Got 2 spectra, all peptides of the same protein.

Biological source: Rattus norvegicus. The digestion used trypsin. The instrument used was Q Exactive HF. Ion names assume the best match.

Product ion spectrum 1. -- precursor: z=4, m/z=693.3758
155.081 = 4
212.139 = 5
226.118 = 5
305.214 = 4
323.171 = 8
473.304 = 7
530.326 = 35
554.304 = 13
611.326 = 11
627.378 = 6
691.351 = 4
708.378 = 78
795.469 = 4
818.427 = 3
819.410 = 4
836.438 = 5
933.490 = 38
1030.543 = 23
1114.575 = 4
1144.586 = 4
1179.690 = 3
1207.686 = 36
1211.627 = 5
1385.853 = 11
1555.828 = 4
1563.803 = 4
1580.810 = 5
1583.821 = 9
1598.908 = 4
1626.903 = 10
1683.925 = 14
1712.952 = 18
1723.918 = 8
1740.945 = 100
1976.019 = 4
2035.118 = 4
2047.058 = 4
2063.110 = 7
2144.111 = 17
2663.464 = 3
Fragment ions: 554.304: y5, 611.326: y6, 708.378: y7, 836.438: y8, 933.490: y9, 1030.543: y10, 1144.586: y12, 1563.803: y16, 1976.019: y19, 2047.058: y20, 2144.111: y21, 473.304: b2, 530.326: b3, 627.378: b4, 795.469: b6, 1207.686: b9, 1626.903: b13, 1683.925: b14, 1740.945: b15, 2063.110: b18, 691.351: y7-NH3, 819.410: y8-NH3, 1723.918: b15-NH3, 1179.690: a9, 1598.908: a13, 1712.952: a15, 2035.118: a18, 155.081: internal GP, 226.118: internal PQ, 323.171: internal PPQ, 305.214: whole tag
Call: [TMTpro]-PAGPPAQQRPPPQGGPPQPGPGPQR, probability 99%

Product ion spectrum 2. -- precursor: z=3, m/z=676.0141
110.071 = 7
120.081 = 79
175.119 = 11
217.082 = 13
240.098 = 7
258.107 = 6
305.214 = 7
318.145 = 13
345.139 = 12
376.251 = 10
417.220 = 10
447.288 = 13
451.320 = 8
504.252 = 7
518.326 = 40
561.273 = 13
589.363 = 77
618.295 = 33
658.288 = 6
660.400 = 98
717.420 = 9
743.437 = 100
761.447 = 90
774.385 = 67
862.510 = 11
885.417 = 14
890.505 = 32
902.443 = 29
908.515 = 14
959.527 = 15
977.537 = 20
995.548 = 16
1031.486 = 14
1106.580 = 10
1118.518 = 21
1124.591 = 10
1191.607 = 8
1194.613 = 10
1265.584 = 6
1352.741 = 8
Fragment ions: 175.119: y1, 417.220: y5, 504.252: y6, 561.273: y7, 618.295: y8, 774.385: y10, 902.443: y11, 1031.486: y12, 1118.518: y13, 1265.584: y14, 376.251: b1, 447.288: b2, 518.326: b3, 589.363: b4, 660.400: b5, 761.447: b6, 908.515: b7, 995.548: b8, 1124.591: b9, 658.288: y9-NH3, 885.417: y11-NH3, 743.437: b6-H2O, 890.505: b7-H2O, 977.537: b8-H2O, 1106.580: b9-H2O, 217.082: internal SE, 240.098: internal EQ-H2O, 258.107: internal EQ, 345.139: internal SEQ, 120.081: immonium F, 305.214: whole tag
Call: [TMTpro]-AAAAATFSEQVGGGSGGAGR, probability 99%

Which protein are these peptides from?
Synapsin-1 (Syn1, P09951).

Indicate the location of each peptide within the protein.
AAAAATFSEQVGGGSGGAGR (89-108), PAGPPAQQRPPPQGGPPQPGPGPQR (450-474).

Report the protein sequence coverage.
6% (45 of 704 residues).